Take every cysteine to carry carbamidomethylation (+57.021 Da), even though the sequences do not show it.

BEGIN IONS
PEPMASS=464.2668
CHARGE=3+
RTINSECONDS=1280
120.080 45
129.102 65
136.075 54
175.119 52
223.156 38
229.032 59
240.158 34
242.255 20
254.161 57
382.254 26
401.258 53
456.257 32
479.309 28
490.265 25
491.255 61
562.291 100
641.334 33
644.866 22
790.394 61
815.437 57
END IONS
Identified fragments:
562.29 y6
491.26 y5
254.16 b2
815.44 y9
175.12 y1
240.16 b4++
479.31 b4
382.25 b3
Likeliest peptide: RPKPPPGVASASAR
Probability: 99%
Also possible: none found
Elemental formula: C60H103N21O17; Mass error: -4.0 ppm; Explained intensity: 45%; Cleavages seen: 7 of 13; From protein: Zinc finger and BTB domain-containing protein 47 (ZBTB47, Q9UFB7); Protein positions: 403-416; Organism: Homo sapiens

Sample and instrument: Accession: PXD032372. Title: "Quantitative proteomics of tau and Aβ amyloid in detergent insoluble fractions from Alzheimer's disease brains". In terms of species, the sample is from Homo sapiens. Experimental condition: material: frontal cortex; clinical group: Alzheimer's disease. Digestion protease: trypsin. For these measurements the instrument was Orbitrap Eclipse and fragmentation was done by HCD.